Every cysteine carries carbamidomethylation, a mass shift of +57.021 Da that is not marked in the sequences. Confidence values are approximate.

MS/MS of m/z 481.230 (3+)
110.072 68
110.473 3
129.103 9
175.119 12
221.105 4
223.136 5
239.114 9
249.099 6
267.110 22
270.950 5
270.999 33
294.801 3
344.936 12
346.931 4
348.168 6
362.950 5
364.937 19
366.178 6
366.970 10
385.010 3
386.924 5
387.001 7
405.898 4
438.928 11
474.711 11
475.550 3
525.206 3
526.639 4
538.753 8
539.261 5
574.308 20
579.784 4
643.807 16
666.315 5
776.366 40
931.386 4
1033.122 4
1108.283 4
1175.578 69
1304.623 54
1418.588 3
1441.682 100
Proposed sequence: HEVKGDSDENRR
Est. probability: 99%
Other possibilities: none
Chemical formula: C56H92N22O23; Theoretical neutral mass: 1440.6706 Da; Intensity explained: 74%; Measured neutral mass: 1440.668 Da; Order taken from the database: G5-D6, S7-D8, N10-R11
Marked peaks: 175.12 y1 | 223.14 y3++ | 574.31 y4 | 776.37 y6 | 474.71 y8++ | 538.75 y9++ | 1175.58 y10 | 1304.62 y11 | 267.11 b2 | 366.18 b3 | 666.32 b6 | 931.39 y8-NH3 | 579.78 y10-NH3++ | 643.81 y11-H2O++ | 249.10 b2-H2O | 348.17 b3-H2O | 239.11 a2 | 1441.68 precursor | 110.07 imm H

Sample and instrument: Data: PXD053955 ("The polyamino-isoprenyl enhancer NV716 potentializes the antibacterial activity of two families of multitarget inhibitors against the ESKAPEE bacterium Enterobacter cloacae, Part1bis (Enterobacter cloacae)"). Biological source: Enterobacter cloacae. Sample conditions: strain: ATCC 23355; material: cell lysate; extract: streptavidin enrichment of click-labelled proteins. Enzyme: trypsin. Note that the instrument was Q Exactive Plus. Fragment peaks have been charge-reduced to 1+ wherever their charge could be determined.